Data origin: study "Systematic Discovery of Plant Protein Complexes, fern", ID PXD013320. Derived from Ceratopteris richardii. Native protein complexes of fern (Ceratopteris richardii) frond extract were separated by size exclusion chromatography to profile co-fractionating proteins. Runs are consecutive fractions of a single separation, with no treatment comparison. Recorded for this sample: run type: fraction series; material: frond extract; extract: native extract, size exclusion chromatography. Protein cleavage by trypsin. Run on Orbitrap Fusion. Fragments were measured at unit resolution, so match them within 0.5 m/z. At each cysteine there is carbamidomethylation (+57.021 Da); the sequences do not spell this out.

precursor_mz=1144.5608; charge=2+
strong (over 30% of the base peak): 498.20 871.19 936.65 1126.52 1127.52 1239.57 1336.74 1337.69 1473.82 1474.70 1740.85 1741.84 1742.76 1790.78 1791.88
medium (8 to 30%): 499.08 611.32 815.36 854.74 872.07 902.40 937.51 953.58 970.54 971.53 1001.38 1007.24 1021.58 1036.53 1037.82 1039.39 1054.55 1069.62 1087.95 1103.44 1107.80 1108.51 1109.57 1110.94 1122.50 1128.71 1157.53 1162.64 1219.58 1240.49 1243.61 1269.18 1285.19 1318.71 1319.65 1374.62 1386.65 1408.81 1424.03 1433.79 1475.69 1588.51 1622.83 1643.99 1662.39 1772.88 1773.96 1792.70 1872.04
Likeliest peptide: SSLEMPGISFLGVDDELPPER (firm)
Modified residues: none | Molecular formula: C100H158N24O35S | Calculated mass: 2287.1042 Da | Matched intensity: 66% | Bonds covered: 11 of 20 | Protein's organism: Ceratopteris richardii | Observed mass: 2287.107 Da | Stretches of unproven order: S1-E4, P6-I8, D15-E16, P18-R21
Explained peaks: 498.20 is y4; 611.32 is y5; 970.54 is y8; 1069.62 is y9; 1126.52 is y10; 1239.57 is y11; 1386.65 is y12; 1473.82 is y13; 1740.85 is y16; 871.19 is y16++; 1872.04 is y17; 936.65 is y17++; 815.36 is b8; 902.40 is b9; 1162.64 is b11; 1219.58 is b12; 1318.71 is b13; 1433.79 is b14; 1790.78 is b17; 1108.51 is y10-H2O; 1772.88 is b17-H2O; 499.08 is y4 13C; 971.53 is y8 13C; 1127.52 is y10 13C; 1240.49 is y11 13C; 1319.65 is b13 13C; 1474.70 is y13 13C; 1741.84 is y16 13C; 1773.96 is b17-H2O 13C; 1791.88 is b17 13C